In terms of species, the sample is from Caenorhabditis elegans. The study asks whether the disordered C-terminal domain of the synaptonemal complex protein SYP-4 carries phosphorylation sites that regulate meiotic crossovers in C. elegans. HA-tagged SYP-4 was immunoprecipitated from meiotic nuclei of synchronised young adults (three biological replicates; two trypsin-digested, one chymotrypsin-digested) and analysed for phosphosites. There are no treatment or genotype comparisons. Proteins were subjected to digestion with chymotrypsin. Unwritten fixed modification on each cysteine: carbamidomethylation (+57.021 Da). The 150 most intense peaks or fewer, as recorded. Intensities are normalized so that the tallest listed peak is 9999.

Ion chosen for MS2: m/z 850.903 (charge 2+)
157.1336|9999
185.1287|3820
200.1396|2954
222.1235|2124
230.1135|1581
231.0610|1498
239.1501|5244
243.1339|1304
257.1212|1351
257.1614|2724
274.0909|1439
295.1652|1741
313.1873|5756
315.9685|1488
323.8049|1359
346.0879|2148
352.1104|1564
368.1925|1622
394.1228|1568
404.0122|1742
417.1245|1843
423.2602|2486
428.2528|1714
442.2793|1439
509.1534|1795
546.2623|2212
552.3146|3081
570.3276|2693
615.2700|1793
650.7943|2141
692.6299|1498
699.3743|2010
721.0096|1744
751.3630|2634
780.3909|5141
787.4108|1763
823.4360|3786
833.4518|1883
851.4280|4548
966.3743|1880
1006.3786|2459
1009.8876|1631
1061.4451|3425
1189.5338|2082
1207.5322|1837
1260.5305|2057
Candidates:
1. AIQKEEYDDDAKLY 0.99
Mods: none
Matched intensity: 40%
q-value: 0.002
Stretches of unproven order: A1-I2, Y7-A11, L13-Y14
Fragment ions: 295.1652 is y2 | 423.2602 is y3 | 1260.5305 is y10 | 185.1287 is b2 | 313.1873 is b3 | 570.3276 is b5 | 699.3743 is b6 | 552.3146 is b5-H2O | 751.3630 is b13-H2O^2 | 157.1336 is a2 | 346.0879 is int DDD | 394.1228 is int YDD | 417.1245 is int DDDA | 428.2528 is int DAKL | 509.1534 is int YDDD